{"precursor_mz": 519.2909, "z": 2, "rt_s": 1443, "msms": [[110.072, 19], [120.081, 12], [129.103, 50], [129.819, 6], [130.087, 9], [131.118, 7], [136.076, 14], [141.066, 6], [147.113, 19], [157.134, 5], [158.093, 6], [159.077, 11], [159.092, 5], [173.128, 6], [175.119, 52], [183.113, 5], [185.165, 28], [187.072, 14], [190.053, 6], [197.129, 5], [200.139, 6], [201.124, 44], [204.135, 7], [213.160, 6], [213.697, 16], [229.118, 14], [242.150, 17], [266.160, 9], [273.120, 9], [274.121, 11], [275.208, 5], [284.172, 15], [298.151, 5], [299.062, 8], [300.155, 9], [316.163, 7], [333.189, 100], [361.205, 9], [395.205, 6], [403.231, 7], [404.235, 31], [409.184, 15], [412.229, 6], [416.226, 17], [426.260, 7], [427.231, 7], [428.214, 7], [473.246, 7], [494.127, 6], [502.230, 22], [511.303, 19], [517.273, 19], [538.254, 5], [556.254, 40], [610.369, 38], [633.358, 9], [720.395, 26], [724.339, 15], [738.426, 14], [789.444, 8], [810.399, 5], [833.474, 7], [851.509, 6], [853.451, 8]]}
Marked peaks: 147.113: y1 +K, 284.172: y2 +H, 412.229: y3 +Q, 511.303: y4 +V, 610.369: y5 +V, 738.426: y6 +Q, 851.509: y7 +L, 426.260: y7++, 187.072: b2 +AD, 300.155: b3 +L, 428.214: b4 +Q, 129.103: y1-H2O, 130.087: y1-NH3, 266.160: y2-H2O, 395.205: y3-NH3, 361.205: y6-NH3++, 159.077: a2, 110.072: imm. H
Suggested sequence: ADLQVVQHK (very strong)
Modifications: none
Precursor error: +0.7 ppm
Bond coverage: 7 of 8
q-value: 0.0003
Protein: Long-chain specific acyl-CoA dehydrogenase, mitochondrial (acadl, Q7ZYX3)
Protein positions: 337-345
Protein's organism: Danio rerio

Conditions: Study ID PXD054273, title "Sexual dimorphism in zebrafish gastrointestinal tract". Sample: Danio rerio. Recorded for this sample: material: gastrointestinal tract. Digested with trypsin. Spectra were acquired by HCD fragmentation; the instrument was Q Exactive HF.